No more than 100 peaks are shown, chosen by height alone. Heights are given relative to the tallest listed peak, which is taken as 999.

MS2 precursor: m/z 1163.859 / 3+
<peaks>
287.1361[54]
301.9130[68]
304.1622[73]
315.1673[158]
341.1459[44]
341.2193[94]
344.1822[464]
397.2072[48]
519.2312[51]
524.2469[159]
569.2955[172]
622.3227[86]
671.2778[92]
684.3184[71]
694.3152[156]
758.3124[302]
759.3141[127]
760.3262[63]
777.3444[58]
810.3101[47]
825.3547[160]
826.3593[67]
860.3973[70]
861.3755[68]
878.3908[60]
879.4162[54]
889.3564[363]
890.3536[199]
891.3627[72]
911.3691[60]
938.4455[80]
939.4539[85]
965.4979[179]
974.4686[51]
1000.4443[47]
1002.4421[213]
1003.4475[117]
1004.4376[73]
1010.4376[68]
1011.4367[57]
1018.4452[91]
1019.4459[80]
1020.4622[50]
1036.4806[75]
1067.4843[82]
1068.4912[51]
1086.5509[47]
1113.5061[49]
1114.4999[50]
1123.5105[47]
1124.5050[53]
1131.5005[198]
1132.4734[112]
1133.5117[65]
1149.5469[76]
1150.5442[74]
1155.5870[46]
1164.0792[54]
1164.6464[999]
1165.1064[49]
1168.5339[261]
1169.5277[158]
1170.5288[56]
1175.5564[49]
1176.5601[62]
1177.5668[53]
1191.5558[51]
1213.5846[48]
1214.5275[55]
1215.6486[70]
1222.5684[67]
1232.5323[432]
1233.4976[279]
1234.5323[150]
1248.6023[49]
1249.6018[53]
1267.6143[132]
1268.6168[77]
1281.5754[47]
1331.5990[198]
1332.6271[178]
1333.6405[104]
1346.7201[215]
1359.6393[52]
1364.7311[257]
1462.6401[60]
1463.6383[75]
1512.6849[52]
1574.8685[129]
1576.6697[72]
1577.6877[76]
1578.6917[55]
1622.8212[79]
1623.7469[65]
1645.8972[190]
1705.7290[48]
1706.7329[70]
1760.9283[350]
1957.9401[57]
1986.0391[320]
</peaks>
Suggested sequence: SNLFEDATSALVTGQSYENMVTEIMSM[Oxidation]GYER
Estimated probability: 99%
Modifications: oxidation on M27
Formula: C147H229N37O55S3
Theoretical neutral mass: 3488.5422 Da
Intensity explained: 46%
Backbone bonds with an ion: 16 of 30
Protein match: UV excision repair protein RAD23 homolog B (RAD23B, P54727)
Neutral mass: 3488.555 Da
Fragment annotation:
| m/z | ion |
|---|---|
| 344.1822 | internal TEI |
| 1232.5323 | y10 |
| 889.3564 | y7 |
| 758.3124 | y6 |
| 1168.5339 | y10-CH4SO |
| 1002.4421 | y8 |
| 890.3536 | y7 iso1 |
| 1331.5990 | y11 |
| 1332.6271 | b13-NH3 |
| 825.3547 | y7-CH4SO |
| 524.2469 | y4 |
| 315.1673 | b3 |
| 1169.5277 | y10-CH4SO iso1 |
| 694.3152 | y6-CH4SO |
| 759.3141 | y6 iso1 |
| 1003.4475 | y8 iso1 |
| 1333.6405 | b13-NH3 iso1 |
| 671.2778 | y5 |
| 1018.4452 | b10-H2O |
| 939.4539 | y8-CH4SO iso1 |
| 1067.4843 | y9-CH4SO |
| 1019.4459 | b10-H2O iso1 |
| 938.4455 | y8-CH4SO |
| 1149.5469 | b11 |
| 1463.6383 | y12 iso1 |
| 1150.5442 | b11 iso1 |
| 304.1622 | y2 |
| 891.3627 | y7 iso2 |
| 1576.6697 | y13 |
| 1706.7329 | y14 iso1 |
| 826.3593 | y7-CH4SO iso1 |
| 878.3908 | b8 |
| 1462.6401 | y12 |
| 777.3444 | b7 |
| 1170.5288 | y10-CH4SO iso2 |
| 1214.5275 | y10-H2O |
| 287.1361 | y2-NH3 |
| 1249.6018 | b12 iso1 |
| 1512.6849 | y13-CH4SO |
| 1068.4912 | y9-CH4SO iso1 |
| 1248.6023 | b12 |
| 1705.7290 | y14 |

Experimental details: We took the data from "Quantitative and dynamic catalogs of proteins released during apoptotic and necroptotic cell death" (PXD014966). The sample analysed here came from Homo sapiens. The study maps proteins released by human myeloid cells undergoing TNF-induced apoptosis or necroptosis using label-free proteomics in time-course experiments. These runs are total proteomes of cells treated with vehicle, a caspase inhibitor, or TNF plus a SMAC mimetic for 1 to 7 hours. Sample conditions: time: 3 h; method: label-free. Proteins were proteolysed with trypsin. Dissociation method: HCD.